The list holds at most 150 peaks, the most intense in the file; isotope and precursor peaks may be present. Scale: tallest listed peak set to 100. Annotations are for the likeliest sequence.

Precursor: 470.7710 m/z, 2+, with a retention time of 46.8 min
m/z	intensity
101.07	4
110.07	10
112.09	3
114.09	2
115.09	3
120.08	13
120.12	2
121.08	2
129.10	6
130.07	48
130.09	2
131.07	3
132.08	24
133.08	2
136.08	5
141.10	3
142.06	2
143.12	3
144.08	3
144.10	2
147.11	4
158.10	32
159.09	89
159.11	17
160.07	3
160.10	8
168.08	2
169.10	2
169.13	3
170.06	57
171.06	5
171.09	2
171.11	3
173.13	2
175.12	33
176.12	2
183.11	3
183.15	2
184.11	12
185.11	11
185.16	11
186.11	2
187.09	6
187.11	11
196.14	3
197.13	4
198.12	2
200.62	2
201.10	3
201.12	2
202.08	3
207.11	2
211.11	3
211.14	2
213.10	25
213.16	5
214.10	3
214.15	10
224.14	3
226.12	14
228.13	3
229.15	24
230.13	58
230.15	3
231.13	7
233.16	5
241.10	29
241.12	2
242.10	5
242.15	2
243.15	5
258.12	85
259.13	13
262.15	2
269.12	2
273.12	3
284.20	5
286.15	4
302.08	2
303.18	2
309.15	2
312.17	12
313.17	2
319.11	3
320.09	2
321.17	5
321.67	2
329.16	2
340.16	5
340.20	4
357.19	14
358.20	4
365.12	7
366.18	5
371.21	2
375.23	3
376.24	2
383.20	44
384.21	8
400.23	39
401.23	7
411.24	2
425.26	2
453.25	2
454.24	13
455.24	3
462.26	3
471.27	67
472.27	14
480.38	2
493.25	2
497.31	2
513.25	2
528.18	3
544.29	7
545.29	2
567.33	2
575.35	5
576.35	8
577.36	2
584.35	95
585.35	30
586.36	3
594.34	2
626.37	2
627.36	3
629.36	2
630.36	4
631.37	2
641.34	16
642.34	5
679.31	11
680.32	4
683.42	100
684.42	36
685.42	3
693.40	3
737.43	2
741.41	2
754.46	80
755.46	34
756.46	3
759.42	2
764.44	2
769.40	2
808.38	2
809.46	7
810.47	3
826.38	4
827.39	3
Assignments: 683.42 y6, 584.35 y5, 159.09 immonium W, 258.12 b2, 754.46 y7, 230.13 a2, 383.20 y3-NH3, 400.23 y3, 684.42 y6 isotope, 755.46 y7 isotope, 175.12 y1, 585.35 y5 isotope, 226.12 internal-PQ, 357.19 b3, 259.13 b2 isotope, 454.24 y4-NH3, 185.16 internal-VI-CO, 160.10 immonium W isotope, 384.21 y3-NH3 isotope, 401.23 y3 isotope, 231.13 a2 isotope, 213.16 internal-VI, 284.20 internal-AVI, 101.07 immonium Q, 286.15 y2-NH3, 358.20 b3 isotope, 112.09 immonium R-NH3, 756.46 y7 2nd isotope, 685.42 y6 2nd isotope, 462.26 precursor-NH3 2+, 171.11 internal-AV, 586.36 y5 2nd isotope, 143.12 internal-AV-CO, 455.24 y4-NH3 isotope, 141.10 internal-AP-CO, 303.18 y2, 176.12 y1 isotope, 169.10 internal-AP, 567.33 y5-NH3, 198.12 internal-PQ-CO, 453.25 y4-H2O, 737.43 y7-NH3
Peptide matches:
1. WAVIAPQR [99%]
PTMs: none
Molecular formula: C44H69N13O10
Error: -1.7 ppm
Matched intensity: 55%
Precursor neutral mass: 939.527 Da

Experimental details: Origin (species): Drosophila melanogaster. Digested with trypsin. Acquisition: HCD on Q Exactive.